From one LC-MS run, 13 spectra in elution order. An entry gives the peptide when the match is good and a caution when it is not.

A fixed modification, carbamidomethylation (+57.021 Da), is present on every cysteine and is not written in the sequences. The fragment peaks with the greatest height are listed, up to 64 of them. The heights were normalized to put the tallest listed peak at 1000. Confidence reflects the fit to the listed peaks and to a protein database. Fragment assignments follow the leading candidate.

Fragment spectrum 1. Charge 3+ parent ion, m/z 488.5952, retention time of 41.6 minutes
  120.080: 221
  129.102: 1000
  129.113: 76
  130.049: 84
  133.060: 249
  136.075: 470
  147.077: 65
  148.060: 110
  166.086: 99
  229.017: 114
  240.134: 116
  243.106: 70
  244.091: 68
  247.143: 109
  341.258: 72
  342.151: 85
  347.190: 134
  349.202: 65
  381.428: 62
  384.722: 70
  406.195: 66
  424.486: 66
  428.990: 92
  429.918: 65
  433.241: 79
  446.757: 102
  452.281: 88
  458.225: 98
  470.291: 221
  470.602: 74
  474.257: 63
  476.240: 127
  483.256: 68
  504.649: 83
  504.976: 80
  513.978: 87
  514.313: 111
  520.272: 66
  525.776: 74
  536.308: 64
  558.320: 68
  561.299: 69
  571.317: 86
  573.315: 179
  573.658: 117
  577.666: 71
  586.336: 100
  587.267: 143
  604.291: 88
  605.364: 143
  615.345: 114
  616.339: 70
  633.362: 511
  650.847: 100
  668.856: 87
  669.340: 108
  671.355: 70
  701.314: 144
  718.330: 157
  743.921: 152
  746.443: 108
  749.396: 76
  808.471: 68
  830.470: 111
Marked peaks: 633.36 -> b5+, 136.08 -> imm Y, 470.29 -> b4+, 718.33 -> y6+, 701.31 -> y6-NH3+, 587.27 -> y5-NH3+, 605.36 -> a5+, 347.19 -> y3+, 476.24 -> y4+, 615.35 -> b5-H2O+, 148.06 -> y1+, 746.44 -> b6+, 458.23 -> y4-H2O+, 604.29 -> y5+, 452.28 -> b4-H2O+, 130.05 -> y1-H2O+, 341.26 -> b3+, 616.34 -> b5-NH3+, 406.20 -> internal LEY
Candidates:
1. KVLEYLNQEKAE: 0.99

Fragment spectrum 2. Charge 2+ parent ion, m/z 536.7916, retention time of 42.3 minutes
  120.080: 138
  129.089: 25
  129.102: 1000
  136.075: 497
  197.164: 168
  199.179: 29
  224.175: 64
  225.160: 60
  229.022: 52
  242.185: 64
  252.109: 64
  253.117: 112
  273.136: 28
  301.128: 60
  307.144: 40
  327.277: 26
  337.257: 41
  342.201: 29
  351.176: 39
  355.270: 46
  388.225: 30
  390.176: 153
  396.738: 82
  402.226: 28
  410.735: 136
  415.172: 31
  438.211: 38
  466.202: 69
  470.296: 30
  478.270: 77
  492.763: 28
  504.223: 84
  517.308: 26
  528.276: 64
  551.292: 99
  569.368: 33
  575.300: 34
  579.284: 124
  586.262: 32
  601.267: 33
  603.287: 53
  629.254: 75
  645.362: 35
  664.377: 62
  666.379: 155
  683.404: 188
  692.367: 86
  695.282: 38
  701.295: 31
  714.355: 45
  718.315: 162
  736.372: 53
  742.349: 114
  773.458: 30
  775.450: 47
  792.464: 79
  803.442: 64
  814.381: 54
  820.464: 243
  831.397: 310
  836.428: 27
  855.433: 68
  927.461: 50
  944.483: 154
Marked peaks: 136.08 -> imm Y, 831.40 -> y7+, 820.46 -> b7+, 683.40 -> b6+, 718.32 -> y6+, 666.38 -> b6-NH3+, 944.48 -> y8+, 390.18 -> y3+, 410.74 -> b7++, 253.12 -> y2+, 504.22 -> y4+, 466.20 -> internal DVNH, 528.28 -> prec-NH3++, 252.11 -> internal NH, 242.19 -> b2+, 224.18 -> b2-H2O+, 803.44 -> b7-NH3+, 301.13 -> internal HY, 225.16 -> b2-NH3+, 603.29 -> y5+, 927.46 -> y8-NH3+, 355.27 -> b3+, 337.26 -> b3-H2O+, 351.18 -> internal VNH, 569.37 -> b5+, 586.26 -> y5-NH3+, 701.30 -> y6-NH3+, 415.17 -> internal NHY, 470.30 -> b4+, 342.20 -> internal LID, 273.14 -> internal HY-CO, 402.23 -> b7-NH3++, 327.28 -> a3+
Candidates:
1. KLIDVNHYA: 0.99

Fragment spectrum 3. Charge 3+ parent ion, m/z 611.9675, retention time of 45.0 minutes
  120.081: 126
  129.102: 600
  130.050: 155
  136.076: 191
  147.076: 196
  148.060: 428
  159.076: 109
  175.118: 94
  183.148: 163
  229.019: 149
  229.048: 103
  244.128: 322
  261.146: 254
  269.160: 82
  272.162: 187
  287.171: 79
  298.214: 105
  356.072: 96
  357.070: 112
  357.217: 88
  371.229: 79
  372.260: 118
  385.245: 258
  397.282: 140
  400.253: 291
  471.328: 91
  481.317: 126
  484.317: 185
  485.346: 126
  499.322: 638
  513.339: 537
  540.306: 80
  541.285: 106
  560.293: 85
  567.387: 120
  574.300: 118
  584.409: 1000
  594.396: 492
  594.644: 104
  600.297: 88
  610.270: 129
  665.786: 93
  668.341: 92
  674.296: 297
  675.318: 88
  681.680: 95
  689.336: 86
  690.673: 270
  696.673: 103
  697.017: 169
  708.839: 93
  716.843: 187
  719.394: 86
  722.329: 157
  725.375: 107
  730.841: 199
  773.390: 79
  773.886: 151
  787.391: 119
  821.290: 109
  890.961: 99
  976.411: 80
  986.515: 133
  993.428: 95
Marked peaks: 148.06 -> y1+, 674.30 -> b11++, 261.15 -> y2+, 730.84 -> b12++, 722.33 -> b12-NH3++, 130.05 -> y1-H2O+, 610.27 -> b10++, 787.39 -> b13++, 665.79 -> b11-NH3++, 600.30 -> b5+, 357.22 -> b3+, 560.29 -> y9++, 976.41 -> b8+
Candidates:
1. KVENEDM[Oxidation]NKDQILLE: 0.99

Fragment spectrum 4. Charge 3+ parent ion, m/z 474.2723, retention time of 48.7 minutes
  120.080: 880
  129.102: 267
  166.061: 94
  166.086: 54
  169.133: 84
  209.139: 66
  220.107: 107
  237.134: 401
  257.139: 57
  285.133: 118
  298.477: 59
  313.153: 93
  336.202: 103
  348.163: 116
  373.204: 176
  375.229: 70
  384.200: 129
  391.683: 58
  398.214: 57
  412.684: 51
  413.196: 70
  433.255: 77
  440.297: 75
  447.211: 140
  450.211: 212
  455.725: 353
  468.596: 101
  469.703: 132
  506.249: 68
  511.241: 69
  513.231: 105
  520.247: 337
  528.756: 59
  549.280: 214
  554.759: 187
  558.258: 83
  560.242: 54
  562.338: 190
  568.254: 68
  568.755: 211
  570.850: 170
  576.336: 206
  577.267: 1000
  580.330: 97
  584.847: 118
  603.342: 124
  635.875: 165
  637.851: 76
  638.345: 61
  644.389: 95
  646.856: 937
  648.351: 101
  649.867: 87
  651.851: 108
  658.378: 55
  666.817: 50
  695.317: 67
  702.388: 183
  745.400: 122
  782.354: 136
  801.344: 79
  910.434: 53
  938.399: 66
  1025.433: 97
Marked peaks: 646.86 -> y11++, 120.08 -> imm F, 576.34 -> b10-NH3++, 702.39 -> y6+, 603.34 -> y10++, 584.85 -> b10++, 468.60 -> prec-NH3+++, 649.87 -> b11-NH3++, 637.85 -> y11-H2O++, 638.35 -> y11-NH3++, 658.38 -> b11++
Candidates:
1. KSSRFLPRPVFS: 0.90

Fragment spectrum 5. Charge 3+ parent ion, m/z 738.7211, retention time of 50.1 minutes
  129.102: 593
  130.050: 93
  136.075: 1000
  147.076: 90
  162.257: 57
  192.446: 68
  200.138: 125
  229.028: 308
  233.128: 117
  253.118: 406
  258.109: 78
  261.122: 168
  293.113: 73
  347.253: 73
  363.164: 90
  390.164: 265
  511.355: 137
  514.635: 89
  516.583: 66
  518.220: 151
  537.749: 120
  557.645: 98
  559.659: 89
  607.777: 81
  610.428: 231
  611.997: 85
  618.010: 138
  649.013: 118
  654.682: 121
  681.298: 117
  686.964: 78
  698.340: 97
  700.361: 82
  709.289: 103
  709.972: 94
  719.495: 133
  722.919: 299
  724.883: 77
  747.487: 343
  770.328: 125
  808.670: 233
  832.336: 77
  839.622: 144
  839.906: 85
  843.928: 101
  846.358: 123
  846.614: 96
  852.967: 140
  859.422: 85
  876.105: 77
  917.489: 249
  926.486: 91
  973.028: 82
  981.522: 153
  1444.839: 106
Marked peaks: 136.08 -> imm Y, 253.12 -> y2+, 747.49 -> b7+, 722.92 -> b14++, 390.16 -> internal PYE, 917.49 -> b17++, 610.43 -> b6+, 981.52 -> b18++, 518.22 -> internal QPYE, 852.97 -> b16++, 511.36 -> b5+, 719.50 -> a7+, 770.33 -> y6+, 200.14 -> b2+, 1444.84 -> b14+, 363.16 -> y3-H2O+, 973.03 -> b18-NH3++
Candidates:
1. KAVLVVHPDKATGQPYEQYA: 0.90

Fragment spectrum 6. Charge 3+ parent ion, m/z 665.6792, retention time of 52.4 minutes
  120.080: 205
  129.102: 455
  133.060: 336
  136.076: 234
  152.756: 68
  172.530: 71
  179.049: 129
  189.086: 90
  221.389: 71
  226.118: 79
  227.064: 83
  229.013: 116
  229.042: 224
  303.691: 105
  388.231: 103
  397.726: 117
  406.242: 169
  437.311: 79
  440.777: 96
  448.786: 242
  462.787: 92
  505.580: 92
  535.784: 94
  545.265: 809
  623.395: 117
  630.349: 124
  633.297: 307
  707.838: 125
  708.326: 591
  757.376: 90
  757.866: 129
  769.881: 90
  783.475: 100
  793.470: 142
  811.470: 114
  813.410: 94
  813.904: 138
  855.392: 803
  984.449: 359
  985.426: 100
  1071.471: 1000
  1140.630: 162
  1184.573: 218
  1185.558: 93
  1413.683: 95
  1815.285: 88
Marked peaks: 1071.47 -> y9+, 545.27 -> y5+, 855.39 -> y7+, 708.33 -> y6+, 984.45 -> y8+, 136.08 -> imm Y, 1184.57 -> y10+, 120.08 -> imm F, 406.24 -> b7++, 1140.63 -> b10+, 793.47 -> b7-H2O+, 397.73 -> b7-NH3++, 623.40 -> b5+, 811.47 -> b7+, 303.69 -> b5-NH3++, 783.48 -> a7+, 462.79 -> b8++, 189.09 -> internal ST, 226.12 -> internal PQ
Candidates:
1. KRIPQSTLSEFYPRDSA: 0.90

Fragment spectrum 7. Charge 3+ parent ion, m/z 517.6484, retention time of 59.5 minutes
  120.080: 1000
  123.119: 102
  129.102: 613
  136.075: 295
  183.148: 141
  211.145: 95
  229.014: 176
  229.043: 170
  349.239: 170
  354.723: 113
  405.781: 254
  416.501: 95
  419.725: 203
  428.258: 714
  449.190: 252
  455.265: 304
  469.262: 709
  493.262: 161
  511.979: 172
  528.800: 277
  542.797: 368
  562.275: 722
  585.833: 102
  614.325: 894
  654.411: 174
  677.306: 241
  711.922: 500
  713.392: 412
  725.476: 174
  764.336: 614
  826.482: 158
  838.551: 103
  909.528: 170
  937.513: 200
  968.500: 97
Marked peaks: 614.33 -> y6+, 428.26 -> y4+, 711.92 -> y13++, 713.39 -> y7+, 654.41 -> y12++, 725.48 -> b6+, 511.98 -> prec-NH3+++, 826.48 -> y8+, 354.72 -> b6-NH3++, 838.55 -> b7+
Candidates:
1. KDVRILLVGEPRVG: 0.90

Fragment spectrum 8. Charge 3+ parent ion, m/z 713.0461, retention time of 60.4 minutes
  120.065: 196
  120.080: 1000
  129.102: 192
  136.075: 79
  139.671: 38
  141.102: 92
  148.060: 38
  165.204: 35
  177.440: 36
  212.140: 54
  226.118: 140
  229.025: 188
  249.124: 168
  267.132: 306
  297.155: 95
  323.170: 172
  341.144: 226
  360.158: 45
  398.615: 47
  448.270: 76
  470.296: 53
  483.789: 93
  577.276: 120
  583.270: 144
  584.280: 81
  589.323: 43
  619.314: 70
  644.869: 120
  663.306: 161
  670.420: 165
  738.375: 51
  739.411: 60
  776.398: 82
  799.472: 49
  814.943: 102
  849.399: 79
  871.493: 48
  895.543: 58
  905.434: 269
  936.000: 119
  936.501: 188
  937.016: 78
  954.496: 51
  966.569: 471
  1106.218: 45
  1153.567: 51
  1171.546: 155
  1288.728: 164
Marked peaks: 120.08 -> imm F, 966.57 -> b11+, 267.13 -> y2+, 341.14 -> internal PQD, 120.07 -> y1+, 936.50 -> b19++ iso1, 323.17 -> internal PPQ, 249.12 -> y2-H2O+, 670.42 -> b7+, 1288.73 -> b14+, 663.31 -> internal PPQPQD, 1171.55 -> y10+, 583.27 -> internal PQDLE, 226.12 -> internal PQ, 644.87 -> b14++, 936.00 -> b19++, 814.94 -> b17++, 297.16 -> internal APAG, 483.79 -> b11++, 849.40 -> y7+, 448.27 -> b10++, 895.54 -> b10+, 1153.57 -> y10-H2O+, 871.49 -> b18++
Candidates:
1. KVKATAAPAGAPPQPQDLEFT: 0.90

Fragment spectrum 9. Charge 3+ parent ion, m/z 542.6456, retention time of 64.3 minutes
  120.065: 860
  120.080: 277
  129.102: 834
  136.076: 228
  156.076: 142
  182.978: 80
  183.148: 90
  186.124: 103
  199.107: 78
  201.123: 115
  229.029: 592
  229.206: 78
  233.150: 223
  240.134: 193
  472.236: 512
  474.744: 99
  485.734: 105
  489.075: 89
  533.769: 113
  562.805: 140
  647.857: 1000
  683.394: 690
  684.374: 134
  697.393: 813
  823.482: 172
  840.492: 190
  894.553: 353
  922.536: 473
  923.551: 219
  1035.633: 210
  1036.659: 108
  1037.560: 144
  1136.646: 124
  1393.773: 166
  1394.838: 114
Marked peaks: 647.86 -> b12++, 120.07 -> y1+, 697.39 -> b13++, 472.24 -> b4+, 233.15 -> y2+, 240.13 -> b2-H2O+, 1393.77 -> b13+, 562.81 -> b10++
Candidates:
1. KEVDPQGLRTIGVIT: 0.90

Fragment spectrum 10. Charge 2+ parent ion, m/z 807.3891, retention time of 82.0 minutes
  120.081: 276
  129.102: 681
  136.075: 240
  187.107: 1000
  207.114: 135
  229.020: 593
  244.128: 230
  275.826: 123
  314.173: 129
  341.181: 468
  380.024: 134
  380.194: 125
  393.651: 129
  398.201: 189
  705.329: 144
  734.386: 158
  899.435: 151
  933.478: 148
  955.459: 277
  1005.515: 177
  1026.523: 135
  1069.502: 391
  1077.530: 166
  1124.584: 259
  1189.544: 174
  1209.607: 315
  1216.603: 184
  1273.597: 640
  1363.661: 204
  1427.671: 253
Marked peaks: 187.11 -> y2+, 1273.60 -> b11+, 341.18 -> y4+, 1069.50 -> b9+, 955.46 -> b8+, 120.08 -> imm F, 1124.58 -> y11-NH3+, 1427.67 -> b13+, 244.13 -> y3+, 398.20 -> y5+, 705.33 -> b13-H2O++
Candidates:
1. [Acetyl]-M[Oxidation]DAPRQVVNFGPGPA: 0.90

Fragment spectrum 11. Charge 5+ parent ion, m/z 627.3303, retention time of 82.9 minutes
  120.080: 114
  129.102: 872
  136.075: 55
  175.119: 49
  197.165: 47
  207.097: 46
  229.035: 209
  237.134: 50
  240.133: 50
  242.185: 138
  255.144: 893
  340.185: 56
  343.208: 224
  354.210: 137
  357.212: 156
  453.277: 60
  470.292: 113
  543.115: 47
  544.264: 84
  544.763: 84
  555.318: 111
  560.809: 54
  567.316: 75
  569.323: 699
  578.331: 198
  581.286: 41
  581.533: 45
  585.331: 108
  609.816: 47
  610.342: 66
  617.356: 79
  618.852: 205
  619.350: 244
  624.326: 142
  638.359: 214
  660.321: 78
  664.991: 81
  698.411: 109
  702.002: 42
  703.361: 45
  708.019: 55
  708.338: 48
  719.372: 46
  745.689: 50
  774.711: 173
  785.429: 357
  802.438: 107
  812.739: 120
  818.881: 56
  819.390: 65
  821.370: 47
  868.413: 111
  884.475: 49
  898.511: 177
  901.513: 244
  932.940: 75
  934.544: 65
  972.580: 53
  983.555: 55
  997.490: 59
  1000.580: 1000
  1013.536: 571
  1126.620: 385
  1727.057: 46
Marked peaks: 343.21 -> y3+, 774.71 -> y19+++, 242.19 -> b2+, 120.08 -> imm F, 868.41 -> y14++, 698.41 -> b6+, 585.33 -> b5+, 544.76 -> y9++ iso1, 544.26 -> y9++, 664.99 -> y16+++, 932.94 -> y15++, 567.32 -> b5-H2O+, 818.88 -> y13++, 708.02 -> y17+++, 136.08 -> imm Y, 745.69 -> y18+++, 175.12 -> y1+
Candidates:
1. KLQSQLLSIEKEVEEYKNFRPDDPAR: 0.90
Likely also present: KLDLFANVVHV, 2+, precursor 627.86. Ions: 255.14 -> y2+, 354.21 -> y3+, 357.21 -> b3+, 453.28 -> y4+, 470.29 -> b4+, 638.36 -> y6+, 785.43 -> y7+, 802.44 -> b7+, 898.51 -> y8+, 901.51 -> b8+, 1000.58 -> b9+, 1013.54 -> y9+, 1126.62 -> y10+

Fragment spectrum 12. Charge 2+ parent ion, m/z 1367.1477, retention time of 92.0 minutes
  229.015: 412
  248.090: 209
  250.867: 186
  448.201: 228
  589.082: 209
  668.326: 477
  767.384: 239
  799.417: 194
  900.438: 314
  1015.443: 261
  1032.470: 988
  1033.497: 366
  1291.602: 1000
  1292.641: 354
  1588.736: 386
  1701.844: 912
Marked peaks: 1291.60 -> b11+, 1032.47 -> y10+, 1701.84 -> b15+, 1588.74 -> b14+, 1015.44 -> y10-NH3+, 448.20 -> y4+, 248.09 -> y2+
Candidates:
1. KLIDDYGVEEEPAELPEGTSLTVDN: 0.60
2. other: 0.40

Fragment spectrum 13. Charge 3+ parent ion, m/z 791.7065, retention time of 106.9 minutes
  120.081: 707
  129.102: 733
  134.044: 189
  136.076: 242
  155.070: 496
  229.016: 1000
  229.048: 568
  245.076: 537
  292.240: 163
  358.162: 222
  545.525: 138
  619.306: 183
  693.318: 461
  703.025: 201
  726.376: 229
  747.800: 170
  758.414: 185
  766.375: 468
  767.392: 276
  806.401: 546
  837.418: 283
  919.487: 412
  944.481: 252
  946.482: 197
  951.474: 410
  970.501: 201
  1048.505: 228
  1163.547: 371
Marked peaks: 120.08 -> imm F, 806.40 -> b7+, 245.08 -> y2-H2O+, 766.38 -> y6+, 693.32 -> b6+, 919.49 -> b8+, 1163.55 -> b10+, 837.42 -> y7+, 136.08 -> imm Y, 358.16 -> y3-H2O+, 134.04 -> y1+, 619.31 -> y5+
Candidates:
1. KSDYAQLLEDMQNAFRSLED: 0.90

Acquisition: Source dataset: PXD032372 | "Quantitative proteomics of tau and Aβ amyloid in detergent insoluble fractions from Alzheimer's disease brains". Biological source: Homo sapiens. Recorded for this sample: material: frontal cortex; clinical group: Alzheimer's disease. Digested with Lys-N. The measurements used Orbitrap Eclipse as the mass spectrometer and HCD for fragmentation.